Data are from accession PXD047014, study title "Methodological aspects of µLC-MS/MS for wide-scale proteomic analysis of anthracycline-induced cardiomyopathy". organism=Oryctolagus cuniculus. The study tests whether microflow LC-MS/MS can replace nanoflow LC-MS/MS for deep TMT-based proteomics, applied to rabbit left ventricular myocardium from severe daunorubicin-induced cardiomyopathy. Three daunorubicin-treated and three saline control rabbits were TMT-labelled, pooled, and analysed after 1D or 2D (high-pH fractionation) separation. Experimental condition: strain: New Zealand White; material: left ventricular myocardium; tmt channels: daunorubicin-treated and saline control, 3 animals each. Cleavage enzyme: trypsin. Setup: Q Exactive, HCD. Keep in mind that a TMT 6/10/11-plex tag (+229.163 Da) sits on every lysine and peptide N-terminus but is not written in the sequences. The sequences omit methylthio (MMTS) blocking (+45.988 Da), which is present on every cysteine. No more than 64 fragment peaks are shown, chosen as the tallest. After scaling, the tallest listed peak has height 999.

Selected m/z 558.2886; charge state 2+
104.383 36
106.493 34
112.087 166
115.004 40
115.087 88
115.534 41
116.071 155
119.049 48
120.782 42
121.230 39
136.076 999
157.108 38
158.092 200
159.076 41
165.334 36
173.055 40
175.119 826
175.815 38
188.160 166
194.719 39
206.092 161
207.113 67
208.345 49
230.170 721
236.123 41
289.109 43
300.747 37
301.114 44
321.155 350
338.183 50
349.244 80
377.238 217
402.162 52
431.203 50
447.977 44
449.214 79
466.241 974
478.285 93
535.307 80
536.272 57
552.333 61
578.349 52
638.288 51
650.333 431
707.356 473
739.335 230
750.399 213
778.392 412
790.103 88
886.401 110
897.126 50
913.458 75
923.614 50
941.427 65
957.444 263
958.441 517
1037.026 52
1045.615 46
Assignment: FTGDGAYR
P(correct): 99%
PTMs: only the fixed ones
Elemental formula: C47[13C]4H75N12[15N]O15
Intensity explained: 71%
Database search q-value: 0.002
Organism: Oryctolagus cuniculus
Fragment annotation:
104.383 36 unassigned
106.493 34 unassigned
112.087 166 imm(R-NH3)
115.004 40 unassigned
115.087 88 unassigned
115.534 41 unassigned
116.071 155 unassigned
119.049 48 unassigned
120.782 42 unassigned
121.230 39 unassigned
136.076 999 imm(Y)
157.108 38 y1-H2O
158.092 200 y1-NH3
159.076 41 internal TG
165.334 36 unassigned
173.055 40 internal GD
175.119 826 y1
175.815 38 unassigned
188.160 166 unassigned
194.719 39 unassigned
206.092 161 unassigned
207.113 67 unassigned
208.345 49 unassigned
230.170 721 whole tag
236.123 41 unassigned
289.109 43 unassigned
300.747 37 unassigned
301.114 44 internal GDGA
321.155 350 y2-NH3
338.183 50 y2
349.244 80 a1
377.238 217 b1
402.162 52 unassigned
431.203 50 unassigned
447.977 44 unassigned
449.214 79 y4-NH3
466.241 974 y4
478.285 93 b2
535.307 80 b3
536.272 57 unassigned
552.333 61 unassigned
578.349 52 unassigned
638.288 51 y6
650.333 431 b4
707.356 473 b5
739.335 230 y7
750.399 213 a6
778.392 412 b6
790.103 88 unassigned
886.401 110 unassigned
897.126 50 unassigned
913.458 75 unassigned
923.614 50 unassigned
941.427 65 unassigned
957.444 263 unassigned
958.441 517 unassigned
1037.026 52 unassigned
1045.615 46 unassigned